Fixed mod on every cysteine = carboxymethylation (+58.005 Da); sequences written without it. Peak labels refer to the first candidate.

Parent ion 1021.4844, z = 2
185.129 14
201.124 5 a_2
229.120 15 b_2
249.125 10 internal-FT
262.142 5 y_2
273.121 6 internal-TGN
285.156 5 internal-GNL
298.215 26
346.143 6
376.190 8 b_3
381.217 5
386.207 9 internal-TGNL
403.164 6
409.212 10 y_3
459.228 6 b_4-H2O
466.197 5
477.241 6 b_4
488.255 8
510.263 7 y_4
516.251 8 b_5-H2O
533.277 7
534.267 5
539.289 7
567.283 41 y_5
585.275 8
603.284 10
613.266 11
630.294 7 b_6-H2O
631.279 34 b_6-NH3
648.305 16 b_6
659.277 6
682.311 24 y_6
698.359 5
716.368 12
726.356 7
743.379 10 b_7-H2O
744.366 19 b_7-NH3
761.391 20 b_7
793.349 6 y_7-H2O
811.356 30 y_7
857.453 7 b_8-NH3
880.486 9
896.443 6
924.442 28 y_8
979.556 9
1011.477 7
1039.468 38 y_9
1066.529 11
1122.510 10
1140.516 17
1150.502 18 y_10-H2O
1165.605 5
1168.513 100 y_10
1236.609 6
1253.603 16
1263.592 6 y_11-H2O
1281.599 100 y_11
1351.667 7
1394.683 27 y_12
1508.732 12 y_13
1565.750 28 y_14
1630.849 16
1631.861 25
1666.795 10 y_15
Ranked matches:
1. LDFTGNLIEDIEDGTFS[Formyl]K 90%
PTMs: formylation on S17
Precursor mass error: +0.7 ppm
Cleavages seen: 15 of 17
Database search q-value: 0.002
From protein: Mimecan (OGN, A0A8D0X3E2)
Residues: 148-165
Precursor neutral mass: 2040.954 Da

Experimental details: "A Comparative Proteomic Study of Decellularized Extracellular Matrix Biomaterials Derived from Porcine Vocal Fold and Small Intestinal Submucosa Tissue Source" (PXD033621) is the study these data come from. The sample is from Sus scrofa. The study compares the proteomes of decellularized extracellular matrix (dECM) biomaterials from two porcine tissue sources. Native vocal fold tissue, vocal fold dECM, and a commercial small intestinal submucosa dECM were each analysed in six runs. Conditions of this sample: material: small intestinal submucosa; treatment: decellularized (commercial). Digestion of the proteins employed trypsin. The mass spectrometer used for acquisition was Orbitrap Fusion.